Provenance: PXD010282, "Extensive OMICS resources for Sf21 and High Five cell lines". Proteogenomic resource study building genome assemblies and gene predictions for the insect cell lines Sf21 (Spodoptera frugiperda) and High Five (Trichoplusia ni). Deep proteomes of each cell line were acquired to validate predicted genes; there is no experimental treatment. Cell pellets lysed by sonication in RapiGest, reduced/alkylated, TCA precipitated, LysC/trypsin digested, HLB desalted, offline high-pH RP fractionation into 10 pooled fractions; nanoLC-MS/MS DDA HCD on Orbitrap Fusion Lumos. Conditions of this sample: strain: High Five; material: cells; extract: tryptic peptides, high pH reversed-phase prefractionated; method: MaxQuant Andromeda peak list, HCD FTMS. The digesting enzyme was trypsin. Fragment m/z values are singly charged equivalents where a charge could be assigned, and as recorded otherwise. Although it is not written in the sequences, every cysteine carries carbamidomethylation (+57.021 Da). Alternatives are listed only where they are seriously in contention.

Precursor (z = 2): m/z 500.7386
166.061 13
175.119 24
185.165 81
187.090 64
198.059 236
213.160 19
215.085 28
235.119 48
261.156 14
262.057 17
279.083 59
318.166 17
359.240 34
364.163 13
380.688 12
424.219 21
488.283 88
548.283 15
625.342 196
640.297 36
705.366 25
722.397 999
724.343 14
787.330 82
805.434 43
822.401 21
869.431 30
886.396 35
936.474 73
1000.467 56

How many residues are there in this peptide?
Peptide length = 8 residues.

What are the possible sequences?
MM[Oxidation]PHELAR 95%

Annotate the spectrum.
722.40 y6 | 625.34 y5 | 488.28 y4 | 279.08 b2 | 1000.47 prec | 235.12 internal-PH | 805.43 y7-CH4SO | 359.24 y3 | 869.43 y7 | 215.09 b2-CH4SO | 705.37 y6-NH3 | 175.12 y1 | 548.28 internal-PHELA | 364.16 internal-PHE